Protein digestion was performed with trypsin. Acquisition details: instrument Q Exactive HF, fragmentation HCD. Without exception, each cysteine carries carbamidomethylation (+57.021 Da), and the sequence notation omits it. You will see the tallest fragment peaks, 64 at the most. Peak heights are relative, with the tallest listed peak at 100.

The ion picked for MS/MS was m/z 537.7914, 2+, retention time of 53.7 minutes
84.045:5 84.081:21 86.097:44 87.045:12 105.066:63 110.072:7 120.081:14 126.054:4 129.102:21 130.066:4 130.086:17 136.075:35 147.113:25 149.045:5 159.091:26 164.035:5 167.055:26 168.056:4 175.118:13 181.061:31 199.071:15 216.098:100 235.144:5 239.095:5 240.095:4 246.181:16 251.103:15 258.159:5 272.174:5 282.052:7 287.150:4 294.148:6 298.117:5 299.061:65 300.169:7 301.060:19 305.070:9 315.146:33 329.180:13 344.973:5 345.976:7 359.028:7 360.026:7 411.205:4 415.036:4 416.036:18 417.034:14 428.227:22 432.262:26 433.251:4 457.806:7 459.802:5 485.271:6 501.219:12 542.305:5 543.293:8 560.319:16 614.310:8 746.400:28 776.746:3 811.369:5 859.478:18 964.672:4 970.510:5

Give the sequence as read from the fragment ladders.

The precursor ion (m/z 537.7914, charge 2+) has a neutral mass of 1073.568 Da.

y ladder, starting at 19.018 for water plus a proton, read from the C-terminus:
y1 147.113: +128.095 = K
y2 246.181: +99.068 = V
y3 432.262: +186.081 = W
y4 560.319: +128.057 = Q
y5 746.400: +186.081 = W
y6 859.478: +113.078 = L/I
What is left from the last y ion to MH+: 215.10 = a gap that may be N + T, or Q + S (this step gives no order)

Starting from a proton (1.007), the b series reads from the N-terminus:
b2 216.098: +215.091 = a gap that may be N + T, or Q + S (this step gives no order)
b3 329.180: +113.082 = L/I

Putting the steps together: <gap 215.091>LWQWVK. This is not a full sequence. L = Leu or Ile.

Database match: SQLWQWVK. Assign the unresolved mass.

215.091: SQ, 215.091 by calculation
The whole peptide comes to 1073.566 Da, against 1073.568 measured.

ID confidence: high
Fragment ions:
b2	216.098
L/I immonium	86.097
y5	746.400
W immonium	159.091
y3	432.262
y1	147.113
internal QLW	428.227
y1-H2O	129.102
K-NH3 immonium	84.081
y6	859.478
y1-NH3	130.086
y4	560.319
y2	246.181
b2-NH3	199.071
b3	329.180
internal LWQW	614.310
y4-NH3	543.293
Q-NH3 immonium	84.045
y7-NH3	970.510
y4-H2O	542.305